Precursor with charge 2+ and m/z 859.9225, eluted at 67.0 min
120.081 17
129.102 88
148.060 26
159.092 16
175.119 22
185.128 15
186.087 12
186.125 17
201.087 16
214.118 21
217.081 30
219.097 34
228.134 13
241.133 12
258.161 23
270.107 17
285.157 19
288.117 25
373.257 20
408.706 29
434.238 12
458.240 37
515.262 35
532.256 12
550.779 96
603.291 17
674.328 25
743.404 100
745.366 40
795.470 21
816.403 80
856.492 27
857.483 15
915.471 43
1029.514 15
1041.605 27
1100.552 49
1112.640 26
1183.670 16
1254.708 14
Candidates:
1) KGGSAMAAAAVNALASEAE (confidence 0.99)
Elemental formula: C70H119N21O27S
Theoretical neutral mass: 1717.8305 Da
Cleavages seen: 11 of 18
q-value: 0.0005
Measured neutral mass: 1717.830 Da
Stretches of unproven order: K1-G2, G3-M6, L14-E17
Peaks accounted for: {"y1": 148.060, "y2": 219.097, "b2": 186.125, "b6": 532.256, "b7": 603.291, "b8": 674.328, "b9": 745.366, "b10": 816.403, "b10++": 408.706, "b11": 915.471, "b11++": 458.240, "b12": 1029.514, "b12++": 515.262, "b13": 1100.552, "b13++": 550.779, "y2-H2O": 201.087, "internal AL": 185.128, "internal NA": 186.087, "internal VN": 214.118, "internal SE": 217.081, "internal ASE-H2O": 270.107, "internal AVN": 285.157, "internal ASE": 288.117}

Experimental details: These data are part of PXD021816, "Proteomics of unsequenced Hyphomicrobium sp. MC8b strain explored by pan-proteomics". The biological material was derived from Hyphomicrobium sp. MC8b. Differential label-free shotgun proteomics of the unsequenced dichloromethane-degrading bacterium Hyphomicrobium sp. MC8b grown with dichloromethane or methanol as sole carbon source (five biological replicates each in the study), searched against a pan-proteome database of 13 Hyphomicrobium genomes. The aim was to identify proteins needed for dichloromethane degradation, notably the DcmA dehalogenase. The sample: strain: MC8b; material: cells; medium: mineral minimal medium; time: exponential phase; genome: PRJEB40967. The peptides come from proteins digested with trypsin. The peptides were measured on Q Exactive HF.